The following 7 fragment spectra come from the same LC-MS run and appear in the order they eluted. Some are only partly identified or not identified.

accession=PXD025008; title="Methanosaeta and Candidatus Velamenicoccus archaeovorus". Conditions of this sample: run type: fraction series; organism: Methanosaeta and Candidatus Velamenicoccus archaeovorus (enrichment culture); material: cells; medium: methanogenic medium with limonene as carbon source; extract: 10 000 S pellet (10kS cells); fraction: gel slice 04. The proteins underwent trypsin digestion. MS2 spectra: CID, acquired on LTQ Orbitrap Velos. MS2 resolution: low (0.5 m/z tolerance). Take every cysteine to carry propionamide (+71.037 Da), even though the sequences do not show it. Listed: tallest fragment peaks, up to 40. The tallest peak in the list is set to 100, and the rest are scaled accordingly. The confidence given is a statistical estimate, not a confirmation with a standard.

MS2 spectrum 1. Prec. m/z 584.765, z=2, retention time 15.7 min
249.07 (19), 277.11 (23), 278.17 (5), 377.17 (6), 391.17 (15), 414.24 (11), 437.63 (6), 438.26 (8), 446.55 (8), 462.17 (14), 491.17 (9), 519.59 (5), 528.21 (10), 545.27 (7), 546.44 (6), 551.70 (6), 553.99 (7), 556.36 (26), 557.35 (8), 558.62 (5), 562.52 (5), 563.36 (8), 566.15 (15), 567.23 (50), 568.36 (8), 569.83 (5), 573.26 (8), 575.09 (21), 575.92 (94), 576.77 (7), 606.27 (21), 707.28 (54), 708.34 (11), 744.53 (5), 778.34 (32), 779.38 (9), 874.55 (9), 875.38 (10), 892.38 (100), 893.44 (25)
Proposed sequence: none found

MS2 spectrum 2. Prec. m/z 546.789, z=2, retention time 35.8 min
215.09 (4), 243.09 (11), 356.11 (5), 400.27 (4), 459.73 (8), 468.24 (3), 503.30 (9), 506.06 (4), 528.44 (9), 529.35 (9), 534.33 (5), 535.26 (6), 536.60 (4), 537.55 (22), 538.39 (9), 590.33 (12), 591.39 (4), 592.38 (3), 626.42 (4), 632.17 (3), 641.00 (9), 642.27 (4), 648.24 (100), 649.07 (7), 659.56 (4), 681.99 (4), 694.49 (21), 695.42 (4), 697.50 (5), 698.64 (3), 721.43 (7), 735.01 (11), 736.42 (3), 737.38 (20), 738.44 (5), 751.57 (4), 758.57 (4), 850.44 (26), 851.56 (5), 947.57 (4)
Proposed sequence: LEIFSGNANK, likely
Peak labels: 850.44: y8; 537.55: precursor-H2O^2+; 737.38: y7; 590.33: y6 or b5; 243.09: b2; 503.30: b4 or y5; 356.11: b3; 851.56: y8 isotope; 738.44: y7 isotope; 215.09: a2

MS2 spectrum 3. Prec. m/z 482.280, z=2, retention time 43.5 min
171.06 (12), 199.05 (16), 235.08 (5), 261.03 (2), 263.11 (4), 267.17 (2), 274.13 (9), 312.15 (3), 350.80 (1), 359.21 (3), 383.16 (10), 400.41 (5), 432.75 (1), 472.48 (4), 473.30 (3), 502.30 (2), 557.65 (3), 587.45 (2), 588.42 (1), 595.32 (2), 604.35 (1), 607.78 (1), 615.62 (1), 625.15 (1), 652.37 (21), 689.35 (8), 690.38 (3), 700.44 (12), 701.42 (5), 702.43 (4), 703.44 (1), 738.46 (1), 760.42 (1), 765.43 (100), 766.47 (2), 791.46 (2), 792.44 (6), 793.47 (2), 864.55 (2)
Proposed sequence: VVIGDYLGK, probable
Peak labels: 765.43: y7; 652.37: y6; 199.05: b2; 171.06: a2; 383.16: y7^2+; 312.15: b3; 595.32: y5; 766.47: y7 isotope; 760.42: b7

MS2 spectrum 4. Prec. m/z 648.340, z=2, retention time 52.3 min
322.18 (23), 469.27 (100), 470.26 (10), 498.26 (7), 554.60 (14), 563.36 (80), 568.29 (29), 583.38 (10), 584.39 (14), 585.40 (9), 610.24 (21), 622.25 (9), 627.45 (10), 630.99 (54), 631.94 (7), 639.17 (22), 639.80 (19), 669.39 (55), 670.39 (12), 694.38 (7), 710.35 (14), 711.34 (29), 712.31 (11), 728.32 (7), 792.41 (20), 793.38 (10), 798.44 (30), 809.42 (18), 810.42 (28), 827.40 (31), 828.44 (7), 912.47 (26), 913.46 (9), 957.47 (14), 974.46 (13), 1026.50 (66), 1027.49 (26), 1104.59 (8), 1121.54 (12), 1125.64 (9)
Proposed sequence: unknown

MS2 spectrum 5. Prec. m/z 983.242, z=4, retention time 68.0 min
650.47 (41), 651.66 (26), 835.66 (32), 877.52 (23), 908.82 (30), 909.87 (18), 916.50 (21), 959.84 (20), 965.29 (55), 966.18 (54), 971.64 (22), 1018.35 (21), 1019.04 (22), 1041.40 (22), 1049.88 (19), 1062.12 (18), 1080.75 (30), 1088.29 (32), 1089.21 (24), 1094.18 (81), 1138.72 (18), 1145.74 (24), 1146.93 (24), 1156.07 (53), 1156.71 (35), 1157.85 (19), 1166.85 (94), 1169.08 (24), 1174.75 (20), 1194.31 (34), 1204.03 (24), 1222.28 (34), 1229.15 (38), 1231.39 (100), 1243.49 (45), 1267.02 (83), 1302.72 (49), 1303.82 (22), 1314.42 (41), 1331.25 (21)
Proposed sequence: no peptide assigned

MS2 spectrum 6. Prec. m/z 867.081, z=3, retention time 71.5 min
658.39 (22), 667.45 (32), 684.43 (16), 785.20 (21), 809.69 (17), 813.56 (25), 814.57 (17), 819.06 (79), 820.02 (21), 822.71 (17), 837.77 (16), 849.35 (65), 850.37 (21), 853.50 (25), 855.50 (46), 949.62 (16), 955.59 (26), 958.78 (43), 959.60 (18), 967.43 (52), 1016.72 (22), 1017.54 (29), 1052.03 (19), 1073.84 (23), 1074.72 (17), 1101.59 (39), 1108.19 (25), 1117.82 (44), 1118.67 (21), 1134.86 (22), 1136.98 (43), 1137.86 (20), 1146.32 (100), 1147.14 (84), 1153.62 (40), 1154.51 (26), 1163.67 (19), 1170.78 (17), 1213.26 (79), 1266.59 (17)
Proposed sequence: unidentified

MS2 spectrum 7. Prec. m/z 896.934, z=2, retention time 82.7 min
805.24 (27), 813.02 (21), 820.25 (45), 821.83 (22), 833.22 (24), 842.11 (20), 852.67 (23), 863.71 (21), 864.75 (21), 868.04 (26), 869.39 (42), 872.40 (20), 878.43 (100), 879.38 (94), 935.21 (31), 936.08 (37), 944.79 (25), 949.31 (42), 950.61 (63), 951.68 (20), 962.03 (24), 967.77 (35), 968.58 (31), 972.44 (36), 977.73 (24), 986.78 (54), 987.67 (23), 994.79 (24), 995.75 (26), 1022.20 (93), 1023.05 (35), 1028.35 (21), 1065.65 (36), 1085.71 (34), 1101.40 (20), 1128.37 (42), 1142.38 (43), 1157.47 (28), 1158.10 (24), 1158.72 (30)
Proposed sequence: none found